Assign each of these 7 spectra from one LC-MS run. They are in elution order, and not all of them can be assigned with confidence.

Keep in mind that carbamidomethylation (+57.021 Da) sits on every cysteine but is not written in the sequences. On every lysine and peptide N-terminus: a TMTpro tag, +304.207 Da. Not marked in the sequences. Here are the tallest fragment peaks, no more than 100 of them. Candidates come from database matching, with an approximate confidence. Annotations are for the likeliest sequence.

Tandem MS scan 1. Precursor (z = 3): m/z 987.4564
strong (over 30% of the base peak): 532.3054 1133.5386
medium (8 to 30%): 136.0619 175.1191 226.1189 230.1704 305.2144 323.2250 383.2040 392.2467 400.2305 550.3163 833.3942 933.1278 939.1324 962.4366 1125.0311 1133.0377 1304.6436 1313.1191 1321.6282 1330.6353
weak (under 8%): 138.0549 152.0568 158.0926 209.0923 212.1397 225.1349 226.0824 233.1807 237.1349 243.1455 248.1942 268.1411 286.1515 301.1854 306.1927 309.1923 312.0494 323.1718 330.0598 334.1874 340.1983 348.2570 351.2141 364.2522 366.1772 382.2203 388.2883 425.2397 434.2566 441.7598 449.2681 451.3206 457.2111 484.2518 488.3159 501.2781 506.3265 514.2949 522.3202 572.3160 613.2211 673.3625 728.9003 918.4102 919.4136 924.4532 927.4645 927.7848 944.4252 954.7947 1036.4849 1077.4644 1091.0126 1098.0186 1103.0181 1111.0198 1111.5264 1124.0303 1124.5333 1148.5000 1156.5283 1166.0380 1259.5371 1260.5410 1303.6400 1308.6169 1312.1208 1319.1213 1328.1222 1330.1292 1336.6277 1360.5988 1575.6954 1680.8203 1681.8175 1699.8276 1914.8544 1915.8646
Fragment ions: 532.3054 -> b3-H3PO4 | 962.4366 -> y8 | 383.2040 -> y3-NH3 | 400.2305 -> y3 | 175.1191 -> y1 | 833.3942 -> y7 | 392.2467 -> b1 | 1304.6436 -> b10-NH3 iso1 | 305.2144 -> whole tag | 1915.8646 -> y18-CH4SO iso1 | 1303.6400 -> b10-NH3 | 351.2141 -> int(PPR) | 158.0926 -> y1-NH3 | 572.3160 -> y5 | 1148.5000 -> y10 | 944.4252 -> y8-H2O | 449.2681 -> b2 | 673.3625 -> y6 | 501.2781 -> y4 | 1077.4644 -> y9 | 286.1515 -> y2-NH3 | 1260.5410 -> y11-NH3 iso1 | 484.2518 -> y4-NH3 | 1914.8544 -> y18-CH4SO | 1156.5283 -> y21-NH3²⁺ | 364.2522 -> a1 | 1259.5371 -> y11-NH3 | 382.2203 -> y3-H2O | 441.7598 -> b6-H3PO4²⁺
Putative peptide: SGT[+79.9663]PPRPGSVTNM[+15.9949]QADECTATPQR via the M+2 peak
Conf.: 50%
Alternatives: SGTPPRPGS[+79.9663]VTNM[+15.9949]QADECTATPQR via the M+2 peak, 20%; SGTPPRP[+15.9949]GS[+79.9663]VTNMQADECTATPQR via the M+2 peak, 15%; SGTPPRPGSVT[+79.9663]NM[+15.9949]QADECTATPQR via the M+2 peak, 10%

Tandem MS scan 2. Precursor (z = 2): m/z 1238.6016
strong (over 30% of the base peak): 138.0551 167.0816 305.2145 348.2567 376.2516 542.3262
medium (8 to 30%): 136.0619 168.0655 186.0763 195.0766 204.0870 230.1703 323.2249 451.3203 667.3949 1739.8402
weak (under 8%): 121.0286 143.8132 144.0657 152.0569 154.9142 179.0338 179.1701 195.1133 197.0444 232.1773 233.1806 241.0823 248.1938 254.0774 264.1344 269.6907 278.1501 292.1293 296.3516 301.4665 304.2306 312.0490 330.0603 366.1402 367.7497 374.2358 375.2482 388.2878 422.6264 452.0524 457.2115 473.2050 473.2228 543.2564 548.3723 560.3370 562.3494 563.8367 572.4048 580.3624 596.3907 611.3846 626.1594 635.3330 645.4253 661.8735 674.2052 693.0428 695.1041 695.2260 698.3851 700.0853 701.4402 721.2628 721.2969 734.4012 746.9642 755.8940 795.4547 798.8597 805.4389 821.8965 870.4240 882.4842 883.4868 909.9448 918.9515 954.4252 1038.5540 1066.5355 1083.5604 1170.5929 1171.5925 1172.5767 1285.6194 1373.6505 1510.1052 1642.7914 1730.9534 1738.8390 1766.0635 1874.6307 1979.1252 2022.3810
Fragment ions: 376.2516 -> b1 | 542.3262 -> b3-H2O | 348.2567 -> a1 | 305.2145 -> whole tag | 451.3203 -> y1 | 667.3949 -> y3 | 560.3370 -> b3 | 580.3624 -> y2 | 883.4868 -> y5 iso1 | 882.4842 -> y5 | 1285.6194 -> y9 | 1171.5925 -> y8 iso1 | 1170.5929 -> y8 | 1172.5767 -> b9-H2O | 795.4547 -> y4 | 1083.5604 -> y7 | 562.3494 -> y2-H2O | 1066.5355 -> y7-NH3
Putative peptide: APSPPPT[+79.9663]ASN[+0.9840]SSNSQSEK via the M+1 peak
Conf.: 85%
Alternatives: n/a
Order not fixed by the main ion series: P2-S3, P4-S9, S12-N13

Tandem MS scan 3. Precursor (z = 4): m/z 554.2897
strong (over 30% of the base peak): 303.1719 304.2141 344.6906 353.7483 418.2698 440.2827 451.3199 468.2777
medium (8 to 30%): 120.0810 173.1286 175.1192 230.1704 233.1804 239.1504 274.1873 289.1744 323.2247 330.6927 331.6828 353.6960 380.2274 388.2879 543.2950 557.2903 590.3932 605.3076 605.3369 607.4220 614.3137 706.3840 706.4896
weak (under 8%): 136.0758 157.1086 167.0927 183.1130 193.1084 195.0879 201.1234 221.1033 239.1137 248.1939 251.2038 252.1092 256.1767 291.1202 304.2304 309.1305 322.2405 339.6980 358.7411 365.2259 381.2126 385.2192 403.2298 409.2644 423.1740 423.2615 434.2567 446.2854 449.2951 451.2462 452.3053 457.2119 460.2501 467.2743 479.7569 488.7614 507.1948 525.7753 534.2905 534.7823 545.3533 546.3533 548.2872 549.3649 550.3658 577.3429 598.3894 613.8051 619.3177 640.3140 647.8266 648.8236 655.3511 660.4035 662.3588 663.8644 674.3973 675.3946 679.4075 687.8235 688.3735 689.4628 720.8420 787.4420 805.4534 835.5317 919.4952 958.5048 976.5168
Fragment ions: nothing assigned
Putative peptide: no reliable match

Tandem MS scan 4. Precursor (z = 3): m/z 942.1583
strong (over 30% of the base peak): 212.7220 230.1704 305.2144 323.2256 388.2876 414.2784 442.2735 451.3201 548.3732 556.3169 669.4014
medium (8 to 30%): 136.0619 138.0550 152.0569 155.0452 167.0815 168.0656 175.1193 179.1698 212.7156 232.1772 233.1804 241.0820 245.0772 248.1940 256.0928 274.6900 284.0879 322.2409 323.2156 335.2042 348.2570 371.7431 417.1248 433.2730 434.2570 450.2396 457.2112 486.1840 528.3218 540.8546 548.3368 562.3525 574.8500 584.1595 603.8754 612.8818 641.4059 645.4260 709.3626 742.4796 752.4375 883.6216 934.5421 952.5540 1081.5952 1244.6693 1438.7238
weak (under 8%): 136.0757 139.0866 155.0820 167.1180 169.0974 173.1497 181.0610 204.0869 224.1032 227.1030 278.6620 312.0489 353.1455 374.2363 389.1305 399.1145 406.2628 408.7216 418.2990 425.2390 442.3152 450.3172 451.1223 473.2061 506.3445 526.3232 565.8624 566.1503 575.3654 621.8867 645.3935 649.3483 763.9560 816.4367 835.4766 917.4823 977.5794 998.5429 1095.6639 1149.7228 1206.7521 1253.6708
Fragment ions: 451.3201 -> y1 | 305.2144 -> whole tag | 442.2735 -> b1 | 556.3169 -> b2 | 414.2784 -> a1 | 669.4014 -> b3 | 752.4375 -> b4-CH4SO | 641.4059 -> a3 | 883.6216 -> y2 | 1081.5952 -> b7-CH4SO | 528.3218 -> a2 | 952.5540 -> b6-CH4SO | 540.8546 -> y4-H3PO4²⁺ | 450.2396 -> b5-H2O²⁺ | 335.2042 -> b3²⁺ | 612.8818 -> y6-H3PO4²⁺ | 278.6620 -> b2²⁺ | 408.7216 -> b4²⁺ | 816.4367 -> b4 | 442.3152 -> y2²⁺ | 998.5429 -> b6-H2O | 917.4823 -> b5 | 506.3445 -> y3²⁺
Putative peptide: HNLM[+15.9949]TVEQNNGSS[+79.9663]QKK via the M+1 peak
Conf.: 30%
Alternatives: HNLM[+15.9949]TVEQNN[+0.9840]GS[+79.9663]SQKK, 15%; HNLM[+15.9949]T[+79.9663]VEQNNGSSQKK via the M+1 peak, 10%; HNLM[+15.9949]TVEQNNGS[+79.9663]SQKK via the M+1 peak, 5%

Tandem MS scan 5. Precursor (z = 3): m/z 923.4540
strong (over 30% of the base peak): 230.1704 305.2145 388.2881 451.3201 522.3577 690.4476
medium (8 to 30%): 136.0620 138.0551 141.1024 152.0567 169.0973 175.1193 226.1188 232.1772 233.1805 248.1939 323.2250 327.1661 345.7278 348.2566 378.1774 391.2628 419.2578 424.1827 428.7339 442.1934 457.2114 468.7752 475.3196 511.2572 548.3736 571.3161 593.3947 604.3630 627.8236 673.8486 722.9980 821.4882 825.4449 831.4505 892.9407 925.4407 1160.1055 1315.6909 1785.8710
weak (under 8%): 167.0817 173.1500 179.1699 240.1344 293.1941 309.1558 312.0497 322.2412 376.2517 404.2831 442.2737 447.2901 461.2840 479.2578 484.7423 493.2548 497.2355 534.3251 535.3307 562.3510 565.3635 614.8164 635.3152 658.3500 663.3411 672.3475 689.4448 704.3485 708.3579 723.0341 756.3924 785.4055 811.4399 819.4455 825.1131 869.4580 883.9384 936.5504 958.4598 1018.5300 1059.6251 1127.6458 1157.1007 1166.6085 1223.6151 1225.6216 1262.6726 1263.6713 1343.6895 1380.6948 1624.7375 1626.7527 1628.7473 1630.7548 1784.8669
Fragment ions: 690.4476 -> y4 | 451.3201 -> y1 | 522.3577 -> y2 | 305.2145 -> whole tag | 593.3947 -> y3 | 442.1934 -> int(PAGTD) | 821.4882 -> y5 | 419.2578 -> b1 | 391.2628 -> a1 | 345.7278 -> y4²⁺ | 226.1188 -> int(PAG) | 1315.6909 -> y11-H2O | 327.1661 -> int(PAGT) | 240.1344 -> int(APA) | 658.3500 -> y11-H2O²⁺ | 704.3485 -> b10-H3PO4²⁺ | 1263.6713 -> y10 iso1 | 635.3152 -> b3-H2O | 1262.6726 -> y10
Putative peptide: NM[+15.9949]SEREVS[+79.9663]TAPAGTDMPAAK via the M+1 peak
Conf.: 35%
Alternatives: NM[+15.9949]SEREVST[+79.9663]APAGTDMPAAK via the M+1 peak, 30%; NM[+15.9949]S[+79.9663]EREVSTAPAGTDMPAAK via the M+1 peak, 20%

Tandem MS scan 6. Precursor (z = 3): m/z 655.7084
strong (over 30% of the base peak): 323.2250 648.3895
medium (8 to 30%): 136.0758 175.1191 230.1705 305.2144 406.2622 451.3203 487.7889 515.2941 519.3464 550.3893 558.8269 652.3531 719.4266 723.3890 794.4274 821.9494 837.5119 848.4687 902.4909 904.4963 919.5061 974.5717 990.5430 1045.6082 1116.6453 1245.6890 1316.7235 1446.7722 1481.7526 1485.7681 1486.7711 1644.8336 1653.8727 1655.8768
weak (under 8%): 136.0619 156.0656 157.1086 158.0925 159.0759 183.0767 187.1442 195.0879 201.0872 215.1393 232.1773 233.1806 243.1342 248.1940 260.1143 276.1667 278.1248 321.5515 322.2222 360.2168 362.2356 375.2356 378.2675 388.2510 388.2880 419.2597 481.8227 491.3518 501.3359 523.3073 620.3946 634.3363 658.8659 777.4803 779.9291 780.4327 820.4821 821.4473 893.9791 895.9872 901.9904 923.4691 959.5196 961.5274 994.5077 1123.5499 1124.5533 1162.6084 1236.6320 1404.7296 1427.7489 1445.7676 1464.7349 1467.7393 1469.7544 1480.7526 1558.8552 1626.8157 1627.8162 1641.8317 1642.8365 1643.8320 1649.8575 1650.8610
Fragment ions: nothing assigned
Putative peptide: unknown

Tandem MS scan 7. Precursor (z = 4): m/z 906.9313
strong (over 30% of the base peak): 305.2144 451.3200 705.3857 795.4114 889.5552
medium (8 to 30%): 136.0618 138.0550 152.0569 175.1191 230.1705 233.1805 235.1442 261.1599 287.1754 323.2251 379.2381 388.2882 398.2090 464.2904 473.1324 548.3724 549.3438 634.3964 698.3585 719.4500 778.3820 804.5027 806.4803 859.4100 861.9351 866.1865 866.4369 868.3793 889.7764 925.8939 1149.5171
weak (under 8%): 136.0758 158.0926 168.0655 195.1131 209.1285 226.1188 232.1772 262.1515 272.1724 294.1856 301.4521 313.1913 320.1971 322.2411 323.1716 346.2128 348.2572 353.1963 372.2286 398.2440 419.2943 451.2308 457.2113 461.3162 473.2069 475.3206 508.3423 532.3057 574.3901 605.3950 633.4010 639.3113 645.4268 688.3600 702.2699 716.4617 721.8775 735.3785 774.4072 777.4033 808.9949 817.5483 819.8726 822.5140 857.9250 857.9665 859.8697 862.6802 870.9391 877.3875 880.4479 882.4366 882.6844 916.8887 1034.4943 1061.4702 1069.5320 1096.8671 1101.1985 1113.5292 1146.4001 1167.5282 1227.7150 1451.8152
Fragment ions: 795.4114 -> y7-CH4SO | 705.3857 -> b3 | 305.2144 -> whole tag | 925.8939 -> b13-H3PO4²⁺ | 868.3793 -> b12-H3PO4²⁺ | 859.4100 -> y7 | 1149.5171 -> b7-H3PO4 | 175.1191 -> y1 | 698.3585 -> y6-CH4SO | 461.3162 -> b1 | 353.1963 -> b3²⁺ | 262.1515 -> y2 | 688.3600 -> b3-NH3 | 1227.7150 -> y8-CH4SO | 158.0926 -> y1-NH3 | 1034.4943 -> b6-H3PO4 | 774.4072 -> b4-H3PO4 | 1061.4702 -> b16-H3PO4²⁺
Putative peptide: REDS[+79.9663]MEDRGEEDDSLAIKPPQQM[+15.9949]SR via the M+1 peak
Conf.: 80%
Alternatives: REDSMEDRGEEDDS[+79.9663]LAIKPPQQM[+15.9949]SR via the M+1 peak, 10%

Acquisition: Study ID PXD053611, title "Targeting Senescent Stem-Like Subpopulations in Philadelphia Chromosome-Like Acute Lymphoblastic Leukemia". The sample comes from Mus musculus. Experimental condition: run type: fraction series; material: leukemia cells from xenograft; health: CRLF2-rearranged Ph-like B-cell acute lymphoblastic leukemia; treatment: ruxolitinib in vivo; extract: TiO2 phosphopeptide enrichment; mixed channels: ruxolitinib 0, 3, 7, 28, 56 days in two xenograft models; fraction: 17. Digestion was done with trypsin. The spectra come from Q Exactive HF, and fragmentation was by HCD.